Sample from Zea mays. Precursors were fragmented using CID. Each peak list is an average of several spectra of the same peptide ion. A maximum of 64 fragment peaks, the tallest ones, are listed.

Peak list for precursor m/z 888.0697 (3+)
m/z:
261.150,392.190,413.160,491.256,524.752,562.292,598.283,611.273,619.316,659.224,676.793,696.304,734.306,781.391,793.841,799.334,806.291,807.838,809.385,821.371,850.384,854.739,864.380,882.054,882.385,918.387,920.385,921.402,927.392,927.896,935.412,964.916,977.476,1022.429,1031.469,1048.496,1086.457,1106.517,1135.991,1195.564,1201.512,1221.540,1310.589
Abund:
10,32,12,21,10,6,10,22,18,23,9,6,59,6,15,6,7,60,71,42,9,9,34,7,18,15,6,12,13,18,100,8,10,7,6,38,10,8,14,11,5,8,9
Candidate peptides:
1. LLHDC[Carbamidomethyl]GLPAEDMDFINSDGAVMNK [firm, 99%]
Formula: C112H176N30O39S3; Order not fixed by the main ion series: L1-G6, P8-A9, N23-K24
Fragment ions:
- y(2), 261.150
- y(3), 392.190
- internal PAED, 413.160
- y(4), 491.256
- y(10)++, 524.752
- y(5), 562.292
- y(11)++, 598.283
- b(11)++, 611.273
- y(6), 619.316
- internal PAEDMD, 659.224
- b(12)++, 676.793
- b(6), 696.304
- b(13)++, 734.306
- a(7), 781.391
- b(14)++, 807.838
- b(7), 809.385
- y(8), 821.371
- b(15)++, 864.380
- p-H2O+++, 882.054
- p-NH3+++, 882.385
- y(9)-NH3, 918.387
- b(16)++, 921.402
- y(17)++, 927.392
- y(17)++ isotope, 927.896
- y(9), 935.412
- b(17)++, 964.916
- b(9), 977.476
- b(18)++, 1022.429
- y(10)-NH3, 1031.469
- y(10), 1048.496
- b(20)++, 1086.457
- b(10), 1106.517
- b(21)++, 1135.991
- y(11), 1195.564
- b(22)++, 1201.512
- b(11), 1221.540
- y(12), 1310.589